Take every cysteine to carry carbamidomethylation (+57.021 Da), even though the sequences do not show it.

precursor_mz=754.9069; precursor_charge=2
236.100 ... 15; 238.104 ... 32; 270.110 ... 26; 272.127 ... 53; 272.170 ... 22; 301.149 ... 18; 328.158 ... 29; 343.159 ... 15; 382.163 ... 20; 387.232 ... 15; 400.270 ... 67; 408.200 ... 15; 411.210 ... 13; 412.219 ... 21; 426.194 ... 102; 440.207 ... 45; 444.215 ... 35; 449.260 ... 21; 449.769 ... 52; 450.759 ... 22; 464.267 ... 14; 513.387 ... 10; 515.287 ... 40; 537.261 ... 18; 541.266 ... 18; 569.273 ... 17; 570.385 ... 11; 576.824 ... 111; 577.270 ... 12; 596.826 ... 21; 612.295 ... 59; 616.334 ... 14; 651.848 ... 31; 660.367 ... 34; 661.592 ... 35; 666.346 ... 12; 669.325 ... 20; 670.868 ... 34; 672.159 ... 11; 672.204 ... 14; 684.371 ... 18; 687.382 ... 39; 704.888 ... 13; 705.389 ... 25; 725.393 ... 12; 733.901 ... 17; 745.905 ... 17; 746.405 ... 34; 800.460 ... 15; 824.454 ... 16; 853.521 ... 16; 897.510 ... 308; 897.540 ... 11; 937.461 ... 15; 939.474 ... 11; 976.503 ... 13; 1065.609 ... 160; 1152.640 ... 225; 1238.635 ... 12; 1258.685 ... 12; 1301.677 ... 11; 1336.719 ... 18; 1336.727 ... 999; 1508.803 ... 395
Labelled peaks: 272.170 -> y2, 400.270 -> y3, 515.287 -> y4, 616.334 -> y5, 687.382 -> y6, 800.460 -> y7, 897.510 -> y8, 449.260 -> y8^2, 1065.609 -> y10, 1152.640 -> y11, 576.824 -> y11^2, 1336.719 -> y13, 444.215 -> b5, 541.266 -> b6, 612.295 -> b7, 426.194 -> b5-H2O, 976.503 -> b11-H2O, 745.905 -> p-H2O^2, 746.405 -> p-NH3^2, 1508.803 -> p, 343.159 -> internal-APSS
Call: TAPSSPAPLATDKPR [near certain, 99%]
Elemental formula: C65H109N19O22
Theoretical neutral mass: 1507.7995 Da
Error: -0.1 ppm
Bonds covered: 11 of 14
Organism: Caulobacter vibrioides
Residues whose order the peaks leave open: T1-A2, P3-S4, P14-R15

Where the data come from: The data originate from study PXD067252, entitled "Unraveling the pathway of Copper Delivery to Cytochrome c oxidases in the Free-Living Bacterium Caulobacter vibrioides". The sample analysed here came from Caulobacter vibrioides NA1000. The sample: strain: NA1000; material: whole cells. Digestion was done with trypsin. Measured on timsTOF Pro.